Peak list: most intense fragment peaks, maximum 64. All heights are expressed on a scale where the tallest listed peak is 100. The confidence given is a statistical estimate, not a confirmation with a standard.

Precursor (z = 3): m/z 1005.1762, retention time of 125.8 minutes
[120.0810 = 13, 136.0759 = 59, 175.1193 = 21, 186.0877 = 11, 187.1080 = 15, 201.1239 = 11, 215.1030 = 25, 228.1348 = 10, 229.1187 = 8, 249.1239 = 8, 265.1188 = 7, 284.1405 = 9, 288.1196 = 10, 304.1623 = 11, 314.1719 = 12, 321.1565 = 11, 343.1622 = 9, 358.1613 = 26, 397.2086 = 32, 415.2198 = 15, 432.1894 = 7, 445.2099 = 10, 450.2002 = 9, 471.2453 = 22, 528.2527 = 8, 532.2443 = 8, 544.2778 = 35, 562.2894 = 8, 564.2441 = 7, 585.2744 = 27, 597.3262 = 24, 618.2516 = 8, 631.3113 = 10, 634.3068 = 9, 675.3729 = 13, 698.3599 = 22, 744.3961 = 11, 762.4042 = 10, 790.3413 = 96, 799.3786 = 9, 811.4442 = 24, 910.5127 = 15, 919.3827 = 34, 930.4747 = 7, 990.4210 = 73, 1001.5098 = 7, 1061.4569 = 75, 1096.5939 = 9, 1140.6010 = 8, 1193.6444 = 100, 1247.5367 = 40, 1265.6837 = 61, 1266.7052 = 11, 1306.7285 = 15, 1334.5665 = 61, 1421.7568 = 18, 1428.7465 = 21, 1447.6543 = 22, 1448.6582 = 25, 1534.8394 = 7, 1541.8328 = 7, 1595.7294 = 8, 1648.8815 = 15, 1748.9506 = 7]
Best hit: GGAFTGEVSAEM(+15.99)LVNLDIPWVILGHSER
Confidence in the match: 0.99
Other possibilities: none
Modified residues: oxidation on M12
Mass error: +1.7 ppm
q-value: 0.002
Order taken from the database: G1-A3, F4-V14, H25-S26
Peak annotations:
| m/z | ion |
|---|---|
| 175.1193 | y(1) |
| 304.1623 | y(2) |
| 528.2527 | y(4) |
| 585.2744 | y(5) |
| 698.3599 | y(6) |
| 811.4442 | y(7) |
| 910.5127 | y(8) |
| 1096.5939 | y(9) |
| 1193.6444 | y(10) |
| 597.3262 | y(10)(2+) |
| 1306.7285 | y(11) |
| 1421.7568 | y(12) |
| 1534.8394 | y(13) |
| 1648.8815 | y(14) |
| 186.0877 | b(3) |
| 288.1196 | int TGE |
| 343.1622 | int NLD |
| 120.0810 | immonium F |

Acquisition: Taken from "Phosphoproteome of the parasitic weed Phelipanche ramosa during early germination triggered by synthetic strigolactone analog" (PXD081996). Conditions of this sample: organism: Phelipanche ramosa; material: seeds. The proteins had been digested by trypsin. Spectra were acquired by HCD fragmentation; the instrument was Orbitrap Exploris 240.